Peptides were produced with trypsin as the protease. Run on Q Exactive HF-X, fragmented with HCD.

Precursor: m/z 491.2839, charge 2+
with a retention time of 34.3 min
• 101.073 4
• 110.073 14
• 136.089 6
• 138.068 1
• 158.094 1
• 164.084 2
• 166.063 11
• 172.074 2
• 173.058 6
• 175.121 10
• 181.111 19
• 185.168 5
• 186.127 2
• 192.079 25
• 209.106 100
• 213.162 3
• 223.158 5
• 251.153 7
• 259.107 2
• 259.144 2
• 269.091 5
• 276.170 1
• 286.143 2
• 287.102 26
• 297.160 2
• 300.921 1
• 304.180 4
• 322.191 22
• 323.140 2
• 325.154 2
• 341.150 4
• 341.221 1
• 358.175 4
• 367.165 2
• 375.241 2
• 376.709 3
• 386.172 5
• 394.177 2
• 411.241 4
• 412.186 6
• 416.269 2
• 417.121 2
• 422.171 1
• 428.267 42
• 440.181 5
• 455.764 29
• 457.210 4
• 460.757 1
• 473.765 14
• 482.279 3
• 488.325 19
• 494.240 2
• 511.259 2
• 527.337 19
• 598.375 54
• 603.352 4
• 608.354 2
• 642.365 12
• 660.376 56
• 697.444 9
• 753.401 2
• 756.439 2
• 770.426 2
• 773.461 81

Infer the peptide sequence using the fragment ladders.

The neutral mass is 980.553 Da for the 2+ precursor at m/z 491.2839.

Stepping through the y ions from the C-terminus, beginning from water plus a proton (19.018):
y1 175.121: +156.103 = R
y2 276.170: +101.049 = T
y3 375.241: +99.071 = V
y4 488.325: +113.084 = L/I
y5 603.352: +115.027 = D
y6 660.376: +57.024 = G
y7 773.461: +113.085 = L/I
What is left from the last y ion to MH+: 208.10 = a mass that would fit A + H

b ladder from the N-terminus, baseline proton = 1.007:
b2 209.106: +208.099 = a mass that would fit A + H
b3 322.191: +113.085 = L/I
b5 494.240: +172.049 = a mass that would fit D + G

From these steps alone: [gap 208.099]LGDLVTR. Read L as L or I.

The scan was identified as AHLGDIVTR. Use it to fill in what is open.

Gap 208.099 -> AH (208.096)
Whole peptide: calculated 980.540 Da, measured 980.553.

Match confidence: 0.99
Assignments:
110.07: Imm-H
158.09: y1-17
175.12: y1
181.11: a2
185.17: int. IV-28
209.11: b2
213.16: int. IV
223.16: int. HL-28
251.15: int. HL
259.14: y2-17
276.17: y2
286.14: int. LGD
304.18: b3-18
322.19: b3
375.24: y3
455.76: y8(2+)
482.28: p-18(2+)
488.33: y4
494.24: b5
603.35: y5
642.37: y6-18
660.38: y6
756.44: y7-17
773.46: y7
Probably mixed in: DGNVAVPVGR/2 at m/z 492.27, with b2 173.06, b3 287.10, b4 386.17, y4 428.27, b5 457.21, y5 527.34, y6 598.38, y7 697.44